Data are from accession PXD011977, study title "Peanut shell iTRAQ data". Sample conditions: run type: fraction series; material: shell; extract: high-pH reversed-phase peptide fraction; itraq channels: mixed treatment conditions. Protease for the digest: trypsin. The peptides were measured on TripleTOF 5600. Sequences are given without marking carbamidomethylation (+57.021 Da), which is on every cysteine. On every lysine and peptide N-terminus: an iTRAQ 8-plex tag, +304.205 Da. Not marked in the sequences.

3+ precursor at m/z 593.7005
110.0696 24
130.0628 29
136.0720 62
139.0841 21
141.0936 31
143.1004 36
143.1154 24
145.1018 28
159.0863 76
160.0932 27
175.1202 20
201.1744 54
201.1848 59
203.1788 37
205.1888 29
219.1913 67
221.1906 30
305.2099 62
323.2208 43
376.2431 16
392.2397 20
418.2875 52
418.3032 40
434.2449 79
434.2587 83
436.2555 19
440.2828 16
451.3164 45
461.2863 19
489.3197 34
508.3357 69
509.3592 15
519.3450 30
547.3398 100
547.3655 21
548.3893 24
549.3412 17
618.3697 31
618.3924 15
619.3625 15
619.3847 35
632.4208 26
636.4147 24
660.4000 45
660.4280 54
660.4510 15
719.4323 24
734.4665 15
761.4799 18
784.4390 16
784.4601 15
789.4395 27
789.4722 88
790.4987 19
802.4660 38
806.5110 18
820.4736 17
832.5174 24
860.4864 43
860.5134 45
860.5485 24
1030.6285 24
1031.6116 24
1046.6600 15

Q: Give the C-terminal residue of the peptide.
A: K, that is, lysine.

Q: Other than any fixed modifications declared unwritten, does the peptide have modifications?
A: None.

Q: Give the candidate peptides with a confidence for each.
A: ELIEALGLQGK
Conf.: 99%

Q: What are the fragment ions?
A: y1 = 451.3164; y2 = 508.3357; y3 = 636.4147; y5 = 806.5110; b1 = 434.2587; b2 = 547.3398; b3 = 660.4280; b4 = 789.4722; b5 = 860.5134; b7 = 1030.6285; y3-H2O = 618.3924; y3-NH3 = 619.3625; a2 = 519.3450; a3 = 632.4208; a4 = 761.4799; a5 = 832.5174

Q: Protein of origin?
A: Protoporphyrinogen oxidase (Ahy_B06g084835, A0A444YSV7), residues 78 to 88 (shared; other genes: 1).

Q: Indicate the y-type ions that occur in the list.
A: y1, y2, y3 and y5.

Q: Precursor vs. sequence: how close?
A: By calculation the m/z is 593.6994, which means an error of +1.9 ppm.